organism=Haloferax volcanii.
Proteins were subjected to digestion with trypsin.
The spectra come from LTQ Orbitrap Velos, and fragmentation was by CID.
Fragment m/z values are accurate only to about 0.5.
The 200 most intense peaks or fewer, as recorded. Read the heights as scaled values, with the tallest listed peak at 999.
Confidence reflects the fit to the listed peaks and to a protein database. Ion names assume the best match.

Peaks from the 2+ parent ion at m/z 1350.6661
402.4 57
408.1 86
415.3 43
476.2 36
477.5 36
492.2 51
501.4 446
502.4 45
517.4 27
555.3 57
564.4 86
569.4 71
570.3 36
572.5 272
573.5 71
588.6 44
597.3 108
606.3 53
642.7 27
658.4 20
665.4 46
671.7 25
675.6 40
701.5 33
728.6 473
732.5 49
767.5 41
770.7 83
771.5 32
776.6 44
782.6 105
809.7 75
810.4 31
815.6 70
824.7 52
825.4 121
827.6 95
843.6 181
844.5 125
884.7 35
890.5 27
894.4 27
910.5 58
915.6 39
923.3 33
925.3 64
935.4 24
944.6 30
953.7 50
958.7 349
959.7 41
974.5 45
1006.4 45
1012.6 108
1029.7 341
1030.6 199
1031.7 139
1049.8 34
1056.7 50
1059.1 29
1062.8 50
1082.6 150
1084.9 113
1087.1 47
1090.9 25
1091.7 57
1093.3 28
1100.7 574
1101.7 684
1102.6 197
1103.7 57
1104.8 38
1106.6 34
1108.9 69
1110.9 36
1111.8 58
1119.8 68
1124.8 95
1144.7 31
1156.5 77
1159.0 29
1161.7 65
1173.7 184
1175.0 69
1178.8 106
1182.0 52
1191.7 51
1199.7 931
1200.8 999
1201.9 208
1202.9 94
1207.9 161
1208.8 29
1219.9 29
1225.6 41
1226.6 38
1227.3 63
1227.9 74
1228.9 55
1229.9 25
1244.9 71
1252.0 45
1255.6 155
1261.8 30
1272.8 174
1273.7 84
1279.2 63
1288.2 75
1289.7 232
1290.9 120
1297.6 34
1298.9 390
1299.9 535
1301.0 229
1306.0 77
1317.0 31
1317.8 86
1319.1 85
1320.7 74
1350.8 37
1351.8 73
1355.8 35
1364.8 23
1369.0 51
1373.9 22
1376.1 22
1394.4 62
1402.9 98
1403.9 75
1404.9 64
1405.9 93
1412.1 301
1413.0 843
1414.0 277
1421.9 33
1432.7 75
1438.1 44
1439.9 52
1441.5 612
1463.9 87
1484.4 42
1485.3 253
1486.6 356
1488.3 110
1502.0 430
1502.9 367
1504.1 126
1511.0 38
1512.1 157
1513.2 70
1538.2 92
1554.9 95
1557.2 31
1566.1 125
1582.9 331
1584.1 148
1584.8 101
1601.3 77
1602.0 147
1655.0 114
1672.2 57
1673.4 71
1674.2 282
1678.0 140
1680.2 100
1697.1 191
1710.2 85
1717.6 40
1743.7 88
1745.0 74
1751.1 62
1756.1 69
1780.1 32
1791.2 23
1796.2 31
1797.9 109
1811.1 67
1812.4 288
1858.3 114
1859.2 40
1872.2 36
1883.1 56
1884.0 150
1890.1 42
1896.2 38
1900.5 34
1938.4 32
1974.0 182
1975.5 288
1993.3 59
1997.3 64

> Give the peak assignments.
501.4 y4+ | 572.5 y5+ | 671.7 y6+ | 728.6 y7+ | 843.6 y8+ | 958.7 y9+ | 1029.7 y10+ | 1100.7 y11+ | 1199.7 y12+ | 1298.9 y13+ | 1412.1 y14+ | 1511.0 y15+ | 1811.1 y18+ | 1084.9 y22++ | 890.5 b9+ | 1289.7 b13+ | 1402.9 b14+ | 1502.0 b15+ | 1012.6 y10-NH3+ | 1082.6 y11-H2O+ | 1101.7 b11-H2O+ | 1173.7 b12-NH3+ | 1272.8 b13-NH3+ | 1582.9 b16-H2O+ | 1655.0 b17-NH3+ | 1091.7 a11+ | 1261.8 a13+ | 502.4 y4+ isotope | 573.5 y5+ isotope | 844.5 y8+ isotope | 959.7 y9+ isotope | 1030.6 y10+ isotope | 1273.7 b13-NH3+ isotope | 1290.9 b13+ isotope | 1403.9 b14+ isotope | 1502.9 b15+ isotope | 1584.1 b16-H2O+ isotope

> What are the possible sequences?
NM[+15.9949]ITGASQADNAVLVVAADDGVAPQTR
Reliability: confident

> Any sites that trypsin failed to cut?
Zero.

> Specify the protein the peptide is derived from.
Elongation factor 1-alpha (tuf, A0A6C0USX6), residues 100 to 126; the same sequence is also encoded elsewhere (other genes: 1).

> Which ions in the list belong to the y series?
y4, y5, y6, y7, y8, y9, y10, y11, y12, y13, y14, y15, y18 and y22.

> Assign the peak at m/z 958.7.
That's y9+ at m/z 958.7, in other words the last 9 residues (DDGVAPQTR), charge 1+.